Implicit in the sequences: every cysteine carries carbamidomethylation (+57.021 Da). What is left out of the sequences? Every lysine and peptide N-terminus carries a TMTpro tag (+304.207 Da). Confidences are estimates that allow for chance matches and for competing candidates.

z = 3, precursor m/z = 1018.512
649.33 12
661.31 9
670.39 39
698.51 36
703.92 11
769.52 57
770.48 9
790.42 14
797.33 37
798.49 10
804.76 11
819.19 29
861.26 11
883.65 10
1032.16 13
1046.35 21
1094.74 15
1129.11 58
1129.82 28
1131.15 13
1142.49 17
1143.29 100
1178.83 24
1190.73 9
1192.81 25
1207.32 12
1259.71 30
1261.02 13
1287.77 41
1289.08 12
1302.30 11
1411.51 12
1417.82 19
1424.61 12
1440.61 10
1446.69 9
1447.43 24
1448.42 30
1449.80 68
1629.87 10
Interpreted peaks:
y(7): 1190.73
y(8) +P: 1287.77
y(9) +H: 1424.61
y(11)++ +PD: 819.19
y(12)++ +E: 883.65
y(15)++ +PPM: 1046.35
y(16)++ +P: 1094.74
y(17)++ +P: 1143.29
y(18)++ +V: 1192.81
b(3) +SYD: 670.39
b(4) +V: 769.52
b(10): 1417.82
b(12) +PD: 1629.87
b(17)++: 1131.15
b(20)++ +NIS(fo): 1302.30
Putative IDs:
1) SYDVPPPPMEPDHPFYSNIS(fo)K | 0.70
2) SYDVPPPPMEPDHPFYS(fo)NISK | 0.15
The doubt is over which residue is modified.
Protein: Phosphoglycerate mutase 1 (Pgam1, Q9DBJ1)
Position in protein: 118-138

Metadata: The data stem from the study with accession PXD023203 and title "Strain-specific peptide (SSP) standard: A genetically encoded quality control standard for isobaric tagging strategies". In terms of species, the sample is from Mus musculus. Sample conditions: material: liver; mixed channels: liver from 8 mouse strains (129S1/SvImJ, A/J, C57BL/6J, CAST/EiJ, NOD/ShiLtJ, NZO/HlLtJ, PWK/PhJ, WSB/EiJ). The peptides come from proteins digested with trypsin. The measurements used Orbitrap Eclipse as the mass spectrometer and CID for fragmentation. Low-resolution MS/MS; allow 0.5 m/z on fragment masses.